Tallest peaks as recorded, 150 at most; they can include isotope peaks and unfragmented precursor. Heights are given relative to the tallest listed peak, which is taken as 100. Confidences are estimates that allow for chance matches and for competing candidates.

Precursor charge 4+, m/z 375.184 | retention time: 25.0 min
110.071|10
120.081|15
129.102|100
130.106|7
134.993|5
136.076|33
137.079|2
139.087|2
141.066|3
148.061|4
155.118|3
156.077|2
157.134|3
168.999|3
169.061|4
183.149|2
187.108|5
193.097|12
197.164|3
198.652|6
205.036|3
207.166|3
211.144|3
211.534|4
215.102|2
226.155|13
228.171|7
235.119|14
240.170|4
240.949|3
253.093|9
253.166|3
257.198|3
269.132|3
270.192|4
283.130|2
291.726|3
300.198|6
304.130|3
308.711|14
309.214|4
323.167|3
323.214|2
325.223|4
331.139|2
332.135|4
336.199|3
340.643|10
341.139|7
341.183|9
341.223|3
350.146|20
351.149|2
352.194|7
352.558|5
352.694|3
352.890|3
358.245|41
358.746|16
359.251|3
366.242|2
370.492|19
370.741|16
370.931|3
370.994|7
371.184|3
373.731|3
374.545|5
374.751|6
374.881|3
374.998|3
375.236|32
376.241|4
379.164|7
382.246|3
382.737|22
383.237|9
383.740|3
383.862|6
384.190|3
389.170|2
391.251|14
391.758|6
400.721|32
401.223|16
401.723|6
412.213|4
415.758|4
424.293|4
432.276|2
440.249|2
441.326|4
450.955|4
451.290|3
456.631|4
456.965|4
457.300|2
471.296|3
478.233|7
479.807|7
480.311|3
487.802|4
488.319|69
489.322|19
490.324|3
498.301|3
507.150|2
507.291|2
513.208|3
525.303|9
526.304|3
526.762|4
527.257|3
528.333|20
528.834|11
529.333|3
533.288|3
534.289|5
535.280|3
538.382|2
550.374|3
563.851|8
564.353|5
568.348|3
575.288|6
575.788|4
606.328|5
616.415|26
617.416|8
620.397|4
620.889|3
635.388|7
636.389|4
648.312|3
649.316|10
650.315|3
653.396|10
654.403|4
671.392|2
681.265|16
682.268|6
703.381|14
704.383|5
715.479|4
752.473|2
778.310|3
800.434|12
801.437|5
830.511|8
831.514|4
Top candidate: QGYPHDPPKVKCE, probability 0.99
Monoisotopic mass: 1496.7082 Da
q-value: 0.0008
Species: Homo sapiens
Precursor neutral mass: 1496.707 Da
Residues whose order the peaks leave open: Q1-Y3, H5-D6, K11-C12
Peak labels:
148.061 → y1
379.164 → y3
478.233 → y4
606.328 → y5
703.381 → y6
352.194 → y6++
800.434 → y7
400.721 → y7++
526.762 → y9++
575.288 → y10++
383.862 → y10+++
648.312 → y11-NH3++
169.061 → b2-NH3
331.139 → b3-H2O
283.130 → b5-H2O++
681.265 → b6-NH3
340.643 → b6-H2O++
778.310 → b7-NH3
389.170 → b7-H2O++
370.931 → precursor-NH3++++
325.223 → int PKV
350.146 → int PHD
513.208 → int YPHD
550.374 → int PPKVK
110.071 → immonium H
136.076 → immonium Y
137.079 → immonium Y isotope
351.149 → int PHD isotope
352.694 → y6++ isotope
371.184 → precursor-NH3++++ isotope
401.223 → y7++ isotope
401.723 → y7++ 2nd isotope
575.788 → y10++ isotope
682.268 → b6-NH3 isotope
704.383 → y6 isotope
801.437 → y7 isotope
Further peaks fit a co-eluting peptide: KKLAPKDVKIRIS (4+, m/z 374.75): b2 257.198, y3 375.236, y4 488.319, y5 616.415, y6 715.479, y7 830.511

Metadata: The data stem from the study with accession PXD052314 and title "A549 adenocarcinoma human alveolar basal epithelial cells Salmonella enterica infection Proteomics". Species in the dataset: Escherichia coli and Homo sapiens. The sample: strain: A549; material: cells. No protease step here; the peptides were measured undigested. Mass spectrometer: Orbitrap Exploris 480. Fragmentation method: HCD.